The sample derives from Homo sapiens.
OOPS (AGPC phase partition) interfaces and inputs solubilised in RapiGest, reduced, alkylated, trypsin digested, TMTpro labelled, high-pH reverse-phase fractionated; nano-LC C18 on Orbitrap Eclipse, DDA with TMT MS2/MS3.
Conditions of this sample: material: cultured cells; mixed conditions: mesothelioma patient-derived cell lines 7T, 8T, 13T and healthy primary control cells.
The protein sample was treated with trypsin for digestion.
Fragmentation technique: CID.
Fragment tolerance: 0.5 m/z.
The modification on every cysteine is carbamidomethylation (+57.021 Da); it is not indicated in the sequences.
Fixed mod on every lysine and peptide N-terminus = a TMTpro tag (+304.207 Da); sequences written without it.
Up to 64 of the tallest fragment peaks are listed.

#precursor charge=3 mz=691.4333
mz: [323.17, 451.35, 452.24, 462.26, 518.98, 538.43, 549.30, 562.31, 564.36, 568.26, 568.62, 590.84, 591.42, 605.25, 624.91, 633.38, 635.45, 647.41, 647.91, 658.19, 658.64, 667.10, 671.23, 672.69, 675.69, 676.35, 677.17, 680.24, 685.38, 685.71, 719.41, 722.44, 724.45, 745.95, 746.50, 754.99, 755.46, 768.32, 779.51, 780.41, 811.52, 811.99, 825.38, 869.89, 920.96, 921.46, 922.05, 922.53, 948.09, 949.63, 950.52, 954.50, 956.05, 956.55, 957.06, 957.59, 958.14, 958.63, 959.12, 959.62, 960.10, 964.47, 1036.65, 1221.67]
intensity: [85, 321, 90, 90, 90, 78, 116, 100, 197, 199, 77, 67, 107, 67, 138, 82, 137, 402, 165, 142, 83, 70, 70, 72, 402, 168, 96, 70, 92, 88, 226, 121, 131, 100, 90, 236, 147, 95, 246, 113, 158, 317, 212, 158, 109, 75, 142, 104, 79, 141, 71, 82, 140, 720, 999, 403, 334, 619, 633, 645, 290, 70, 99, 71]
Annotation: 451.35: y1 +K, 564.36: y2 +L, 635.45: y3 +A, 722.44: y4 +S, 779.51: y5 +G, 949.63: y7 +GL, 462.26: b3^2 +GKE, 562.31: b5^2 +LS, 590.84: b6^2 +G, 647.41: b7^2 +L, 675.69: b8^2 +G, 719.41: b9^2 +S, 754.99: b10^2 +A, 811.99: b11^2 +L, 667.10: b8-H2O^2, 745.95: b10-H2O^2, 518.98: y8^2 or b4^2, 1036.65: y8 or b4, 685.71: p-H2O^3, 452.24: y1 iso1, 780.41: y5 iso1, 950.52: y7 iso1
Peptide call: GKELSGLGSALK
Match confidence: 99%
Modified residues: only the fixed ones; Formula: C74[13C]21H165N17[15N]6O26; Calculated monoisotopic mass: 2071.2823 Da; Precursor mass error: -2.0 ppm; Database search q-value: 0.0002; Source protein: Very long-chain specific acyl-CoA dehydrogenase, mitochondrial (ACADVL, P49748); Location: 481-492; Taxon: Homo sapiens; Order not shown by the fragments: G1-E3, L4-S5